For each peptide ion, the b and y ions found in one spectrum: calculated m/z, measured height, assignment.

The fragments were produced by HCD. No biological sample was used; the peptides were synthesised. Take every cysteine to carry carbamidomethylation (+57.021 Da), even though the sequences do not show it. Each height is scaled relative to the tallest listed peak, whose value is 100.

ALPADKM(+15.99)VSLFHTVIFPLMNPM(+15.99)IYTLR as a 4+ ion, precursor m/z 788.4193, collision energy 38
175.119 51 y1
185.128 26 b2
282.181 8 b3
288.203 26 y2
389.251 23 y3
455.247 100 y7++
552.314 64 y4
663.847 23 b12++
665.398 80 y5
714.371 40 b13++
743.376 7 b7
763.905 32 b14++
803.434 8 y20+++
812.433 23 y6
820.447 33 b15++
893.982 17 b16++
909.486 56 y7
942.508 10 b17++
1023.529 15 y8
1189.629 6 b11

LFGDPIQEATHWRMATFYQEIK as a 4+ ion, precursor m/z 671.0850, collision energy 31
147.113 15 y1
260.197 12 y2
261.160 27 b2
318.181 3 b3
433.208 7 b4
530.261 4 b5
643.832 3 y10++
680.361 3 y5
736.871 6 y11++
750.377 100 y18+++
788.720 8 y19+++
805.401 7 y12++
807.727 34 y20+++
808.048 47 b20+++
855.925 9 y13++
856.750 21 y21+++
891.443 19 y14++
955.965 19 y15++
1019.994 36 y16++
1076.536 7 y17++
1125.062 6 y18++

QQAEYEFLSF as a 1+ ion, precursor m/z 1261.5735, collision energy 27
253.118 9 y2
257.124 51 b2
328.162 37 b3
457.204 66 b4
513.271 10 y4
620.267 51 b5
749.310 97 b6
896.378 100 b7
1009.463 81 b8
1096.495 36 b9

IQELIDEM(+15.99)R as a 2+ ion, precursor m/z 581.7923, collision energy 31
175.119 49 y1
242.150 73 b2
322.154 11 y2
371.193 35 b3
451.197 16 y3
566.224 37 y4
679.308 36 y5
792.392 30 y6
921.435 100 y7

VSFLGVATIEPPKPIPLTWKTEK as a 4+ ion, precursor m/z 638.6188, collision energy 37
147.113 21 y1
187.108 24 b2
276.155 4 y2
334.176 12 b3
377.203 26 y3
501.785 14 y8++
504.282 4 b5
505.298 10 y4
512.305 5 y13+++
691.377 16 y5
719.427 10 y12++
759.440 8 b21+++
767.953 100 y13++
792.425 23 y6
823.979 18 b16++
832.475 10 y14++
889.017 7 y15++
905.509 5 y7
939.540 9 y16++
975.059 21 y17++
1002.562 44 y8
1053.104 6 y19++
1212.699 32 y10
1437.846 9 y12
1534.899 13 y13

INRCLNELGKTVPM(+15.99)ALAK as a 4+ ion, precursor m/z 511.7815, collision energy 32
147.113 22 y1
192.621 1 b3++
218.150 26 y2
228.134 6 b2
272.637 5 b4++
323.683 49 y6++
329.179 3 b5++
331.234 10 y3
384.235 7 b3
402.271 23 y4
450.721 15 b7++
466.922 1 b12+++
487.789 7 y9++
516.299 34 y10++
544.266 29 b4
548.285 1 b14+++
549.307 12 y5
572.842 26 y11++
599.822 3 b10++
606.331 8 y16+++
633.338 7 b17+++
637.363 17 y12++
644.345 46 y17+++
646.359 100 y6
650.346 17 b11++
657.350 19 b5
694.384 12 y13++
699.880 10 b12++
745.428 15 y7
771.393 16 b6
821.924 1 b14++
830.942 1 y15++
846.475 34 y8
857.442 2 b15++
900.436 27 b7
974.570 2 y9
1013.520 5 b8
1031.592 7 y10
1070.541 6 b9
1198.636 1 b10

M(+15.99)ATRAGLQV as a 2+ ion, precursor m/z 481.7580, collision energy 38
118.086 60 y1
219.080 21 b2
246.145 12 y2
302.647 14 b6++
476.229 12 b4
604.287 92 b6
643.389 14 y6
717.371 100 b7
744.436 46 y7
815.473 22 y8
845.430 13 b8